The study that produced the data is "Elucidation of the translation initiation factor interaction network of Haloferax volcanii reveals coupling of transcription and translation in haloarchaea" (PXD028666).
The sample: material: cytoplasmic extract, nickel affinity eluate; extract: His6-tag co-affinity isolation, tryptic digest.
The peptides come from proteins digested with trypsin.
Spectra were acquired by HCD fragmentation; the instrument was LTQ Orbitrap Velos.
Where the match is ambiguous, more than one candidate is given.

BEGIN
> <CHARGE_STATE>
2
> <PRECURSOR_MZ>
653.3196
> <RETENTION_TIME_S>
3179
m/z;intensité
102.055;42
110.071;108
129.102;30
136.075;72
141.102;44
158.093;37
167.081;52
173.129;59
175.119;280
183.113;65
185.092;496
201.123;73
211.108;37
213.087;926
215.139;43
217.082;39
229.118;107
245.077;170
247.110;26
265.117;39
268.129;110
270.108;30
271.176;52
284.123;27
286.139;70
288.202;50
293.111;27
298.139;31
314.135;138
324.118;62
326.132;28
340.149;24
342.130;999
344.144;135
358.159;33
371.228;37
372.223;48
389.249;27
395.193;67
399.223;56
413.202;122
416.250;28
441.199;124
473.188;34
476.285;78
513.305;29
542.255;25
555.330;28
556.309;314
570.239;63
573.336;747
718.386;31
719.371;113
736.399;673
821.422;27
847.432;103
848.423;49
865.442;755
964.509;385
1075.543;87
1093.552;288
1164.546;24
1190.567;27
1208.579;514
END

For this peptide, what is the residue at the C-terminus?
Residue: arginine (R).

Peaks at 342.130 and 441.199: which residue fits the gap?
With a residue mass of 99.068, valine (V) matches the gap of 99.069.

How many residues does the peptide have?
Residues: 11.

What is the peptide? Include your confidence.
PDEVEYPSTLR
Estimated probability: 99%
Alternatives: -

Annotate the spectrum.
342.130 = b3; 213.087 = b2; 865.442 = y7; 573.336 = y5; 736.399 = y6; 1208.579 = y10; 185.092 = a2; 964.509 = y8; 556.309 = y5-NH3; 1093.552 = y9; 175.119 = y1; 245.077 = int DE; 314.135 = a3; 344.144 = int DEV; 441.199 = b4; 413.202 = a4; 719.371 = y6-NH3; 268.129 = int PST-H2O; 229.118 = int EV; 847.432 = y7-H2O; 1075.543 = y9-H2O; 476.285 = y4; 201.123 = int EV-CO; 136.075 = immonium Y; 286.139 = int PST; 570.239 = b5; 324.118 = b3-H2O; 399.223 = int PSTL; 271.176 = y2-NH3; 288.202 = y2; 848.423 = y7-NH3; 372.223 = y3-NH3; 215.139 = int TL; 102.055 = immonium E; 265.117 = int EY-CO; 217.082 = int DE-CO; 158.093 = y1-NH3; 211.108 = int EV-H2O; 473.188 = int DEVE; 358.159 = int EVE; 718.386 = y6-H2O; 555.330 = y5-H2O; 326.132 = int DEV-H2O; 389.249 = y3; 1190.567 = y10-H2O; 293.111 = int EY; 340.149 = int EVE-H2O

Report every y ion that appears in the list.
y1, y2, y3, y4, y5, y6, y7, y8, y9 and y10.

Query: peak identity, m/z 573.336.
m/z: 573.336 | Ion: y5 | Description: the last 5 residues (PSTLR), charge 1+